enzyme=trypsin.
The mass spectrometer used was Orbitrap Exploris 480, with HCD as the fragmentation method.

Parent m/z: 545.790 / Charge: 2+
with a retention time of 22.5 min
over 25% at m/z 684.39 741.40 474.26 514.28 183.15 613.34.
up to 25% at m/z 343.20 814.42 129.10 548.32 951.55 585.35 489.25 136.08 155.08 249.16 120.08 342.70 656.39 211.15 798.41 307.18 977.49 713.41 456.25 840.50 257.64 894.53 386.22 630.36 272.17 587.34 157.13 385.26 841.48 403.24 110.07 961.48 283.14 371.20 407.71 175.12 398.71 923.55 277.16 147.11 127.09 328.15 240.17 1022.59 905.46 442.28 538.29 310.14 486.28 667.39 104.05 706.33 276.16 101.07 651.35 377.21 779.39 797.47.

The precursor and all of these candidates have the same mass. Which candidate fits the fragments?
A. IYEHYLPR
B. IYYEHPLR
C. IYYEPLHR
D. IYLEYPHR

Final answer: A, IYEHYLPR. b and y ions matched in the spectrum: 11 for A, 9 for B, 8 for C and 7 for D.

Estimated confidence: secure, 99%
Peak identities: 343.20 y5 2+, 814.42 y6, 548.32 y4, 489.25 y7 2+, 136.08 immonium Y, 249.16 a2, 977.49 y7, 272.17 y2, 385.26 y3, 110.07 immonium H, 407.71 y6 2+, 175.12 y1, 398.71 y6-H2O 2+, 277.16 b2, 706.33 b5